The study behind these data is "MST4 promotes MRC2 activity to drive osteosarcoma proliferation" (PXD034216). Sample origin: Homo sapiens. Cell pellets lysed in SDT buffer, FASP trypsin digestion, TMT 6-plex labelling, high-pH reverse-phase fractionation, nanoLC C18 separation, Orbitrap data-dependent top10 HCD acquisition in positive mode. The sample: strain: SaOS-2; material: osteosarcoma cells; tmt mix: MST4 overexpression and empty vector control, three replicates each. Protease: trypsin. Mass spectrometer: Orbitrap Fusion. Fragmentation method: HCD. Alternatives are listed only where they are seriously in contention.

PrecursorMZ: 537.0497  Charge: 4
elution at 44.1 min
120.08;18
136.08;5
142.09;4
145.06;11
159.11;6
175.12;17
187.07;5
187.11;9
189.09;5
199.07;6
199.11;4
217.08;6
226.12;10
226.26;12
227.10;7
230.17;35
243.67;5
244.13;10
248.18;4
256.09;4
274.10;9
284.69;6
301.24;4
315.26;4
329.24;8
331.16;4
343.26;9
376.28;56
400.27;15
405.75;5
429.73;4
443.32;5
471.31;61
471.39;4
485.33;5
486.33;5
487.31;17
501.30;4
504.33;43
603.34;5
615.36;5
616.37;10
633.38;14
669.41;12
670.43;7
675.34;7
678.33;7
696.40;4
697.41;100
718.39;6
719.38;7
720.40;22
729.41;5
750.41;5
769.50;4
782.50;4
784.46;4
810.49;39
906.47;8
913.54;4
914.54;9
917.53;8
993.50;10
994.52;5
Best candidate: [TMT6plex]-VAAPEIVSGVSGESEQK[TMT6plex]
How sure: secure
Modifications: a TMT 6/10/11-plex tag on the N-terminus and a TMT 6/10/11-plex tag on K17
Chemical formula: C87[13C]8H159N21[15N]2O32
Calculated monoisotopic mass: 2144.1731 Da
Error: -1.6 ppm
Share of listed intensity explained: 72%
Bonds covered: 11 of 16
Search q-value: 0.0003
Protein match: Nuclear valosin-containing protein-like (NVL, O15381)
Species: Homo sapiens
Matched peaks: 376.28 is y1, 504.33 is y2, 633.38 is y3, 720.40 is y4, 906.47 is y6, 993.50 is y7, 329.24 is b1, 400.27 is b2, 471.31 is b3, 697.41 is b5, 810.49 is b6, 487.31 is y2-NH3, 615.36 is y3-H2O, 301.24 is a1, 443.32 is a3, 669.41 is a5, 145.06 is internal-SG, 159.11 is internal-VS-CO, 187.07 is internal-GE, 187.11 is internal-VS, 189.09 is internal-ES-CO, 199.07 is internal-ES-H2O, 199.11 is internal-PE-CO, 217.08 is internal-ES, 226.12 is internal-VSG-H2O, 227.10 is internal-PE, 244.13 is internal-VSG, 256.09 is internal-SGE-H2O, 274.10 is internal-SGE, 230.17 is cleaved tag